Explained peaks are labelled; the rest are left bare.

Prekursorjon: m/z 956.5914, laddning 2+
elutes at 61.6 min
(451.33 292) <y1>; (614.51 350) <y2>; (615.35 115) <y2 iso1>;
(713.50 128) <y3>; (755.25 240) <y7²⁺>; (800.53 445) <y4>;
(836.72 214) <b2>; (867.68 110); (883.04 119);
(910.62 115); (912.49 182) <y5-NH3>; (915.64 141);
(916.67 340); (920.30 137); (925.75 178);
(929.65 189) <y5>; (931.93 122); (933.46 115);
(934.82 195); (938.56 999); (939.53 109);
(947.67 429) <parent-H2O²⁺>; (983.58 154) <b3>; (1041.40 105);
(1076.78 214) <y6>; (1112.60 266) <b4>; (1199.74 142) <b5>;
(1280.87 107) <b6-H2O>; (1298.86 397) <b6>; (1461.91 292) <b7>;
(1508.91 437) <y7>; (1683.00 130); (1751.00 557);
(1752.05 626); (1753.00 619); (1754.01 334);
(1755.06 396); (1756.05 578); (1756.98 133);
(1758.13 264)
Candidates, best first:
1) [+304.2071]-VK[+304.2071]FESVYK[+304.2071] - 99%
Modified residues: a TMTpro tag on the N-terminus, a TMTpro tag on K2 and a TMTpro tag on K8 | Chemical formula: C72[13C]21H149N13[15N]6O22 | Mass error: +1.6 ppm | Cleavages seen: 7 of 7 | Protein: 60S ribosomal protein L27 (RpL27, Q9VBN5) | Location: 115-122 | Stretches of unproven order: none

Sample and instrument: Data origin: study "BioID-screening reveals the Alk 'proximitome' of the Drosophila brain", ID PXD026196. Derived from Drosophila melanogaster. Sample conditions: material: larval brain; extract: streptavidin pull-down of biotinylated proteins. For digestion, trypsin was used. Setup: Orbitrap Fusion Lumos, CID. Fragment m/z values are accurate only to about 0.5.